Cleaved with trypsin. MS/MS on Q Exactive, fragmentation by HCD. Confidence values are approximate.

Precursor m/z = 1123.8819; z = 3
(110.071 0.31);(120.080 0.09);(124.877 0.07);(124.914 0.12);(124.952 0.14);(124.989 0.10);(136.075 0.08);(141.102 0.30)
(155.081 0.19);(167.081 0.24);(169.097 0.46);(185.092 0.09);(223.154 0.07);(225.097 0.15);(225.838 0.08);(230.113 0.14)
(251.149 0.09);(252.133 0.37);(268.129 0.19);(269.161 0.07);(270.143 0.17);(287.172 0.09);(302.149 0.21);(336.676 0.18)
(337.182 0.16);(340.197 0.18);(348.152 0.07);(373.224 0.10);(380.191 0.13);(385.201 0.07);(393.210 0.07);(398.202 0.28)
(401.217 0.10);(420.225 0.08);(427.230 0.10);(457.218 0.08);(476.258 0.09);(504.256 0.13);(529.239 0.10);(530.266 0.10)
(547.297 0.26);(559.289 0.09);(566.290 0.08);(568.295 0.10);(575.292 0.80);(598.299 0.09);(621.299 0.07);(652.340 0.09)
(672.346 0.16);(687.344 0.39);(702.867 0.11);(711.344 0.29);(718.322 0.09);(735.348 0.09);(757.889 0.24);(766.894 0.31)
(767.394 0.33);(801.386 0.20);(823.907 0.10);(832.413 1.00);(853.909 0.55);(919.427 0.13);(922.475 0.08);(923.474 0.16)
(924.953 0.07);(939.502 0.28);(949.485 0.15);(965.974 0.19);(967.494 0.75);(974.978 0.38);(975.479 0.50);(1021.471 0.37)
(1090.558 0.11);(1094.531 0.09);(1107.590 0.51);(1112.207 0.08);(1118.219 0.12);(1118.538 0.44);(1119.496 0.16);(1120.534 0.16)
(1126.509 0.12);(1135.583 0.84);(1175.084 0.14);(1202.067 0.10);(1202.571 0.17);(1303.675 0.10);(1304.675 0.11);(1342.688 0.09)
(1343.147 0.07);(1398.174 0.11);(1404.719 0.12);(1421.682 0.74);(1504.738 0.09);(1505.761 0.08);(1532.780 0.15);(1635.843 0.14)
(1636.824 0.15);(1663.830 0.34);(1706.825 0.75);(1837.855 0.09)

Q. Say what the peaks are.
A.
340.197 y3 +HLA
427.230 y4 +S
687.344 y6 +PY
801.386 y7 +N
1021.471 y9 +GY
1120.534 y10 +V
1421.682 y13 +PGF
711.344 y13(2+)
1706.825 y16 +PST
853.909 y16(2+)
1837.855 y17 +M
919.427 y17(2+)
1202.067 y23(2+)
1398.174 y27(2+)
504.256 b4
575.292 b5 +A
672.346 b6 +P
336.676 b6(2+)
385.201 b7(2+) +P
967.494 b9 +PT
1135.583 b11 +PA
568.295 b11(2+)
1303.675 b13 +PA
652.340 b13(2+)
1404.719 b14 +T
702.867 b14(2+)
1532.780 b15 +Q
766.894 b15(2+)
1663.830 b16 +M
832.413 b16(2+)
974.978 b19(2+) +PST
1175.084 b23(2+)
949.485 b9-H2O
559.289 b11-H2O(2+)
757.889 b15-H2O(2+)
823.907 b16-NH3(2+)
965.974 b19-H2O(2+)
476.258 a4
547.297 a5
939.502 a9
1107.590 a11
141.102 internal AP-CO
155.081 internal PG
167.081 internal PS-H2O
169.097 internal AP
185.092 internal PS
223.154 internal HL-CO
225.097 internal SH
230.113 internal TQ
251.149 internal HL
252.133 internal TPA-H2O
270.143 internal TPA
302.149 internal PGF
348.152 internal PSY
393.210 internal PPPT
398.202 internal PATQ
401.217 internal PGFV
529.239 internal PATQM
566.290 internal PAPATQ
598.299 internal PYSHL
621.299 internal PGFVGY
110.071 immonium H
120.080 immonium F
136.075 immonium Y
767.394 b15(2+) isotope
975.479 b19(2+) isotope
1202.571 y23(2+) isotope
1304.675 b13 isotope

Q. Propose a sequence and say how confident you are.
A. RPSYAPPPTPAPATQMPSTPGFVGYNPYSHLA
Match confidence: 99%

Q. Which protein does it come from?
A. SWI/SNF-related matrix-associated actin-dependent regulator of chromatin subfamily E member 1 (SMARCE1, Q969G3), residues 4 to 35.

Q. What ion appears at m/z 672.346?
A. The ion b6 accounts for m/z 672.346: the first 6 residues (RPSYAP), charge 1+.

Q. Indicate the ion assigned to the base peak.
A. Ion b16(2+) is the peak at m/z 832.413: the first 16 residues (RPSYAPPPTPAPATQM), charge 2+.

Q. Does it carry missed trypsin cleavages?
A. No.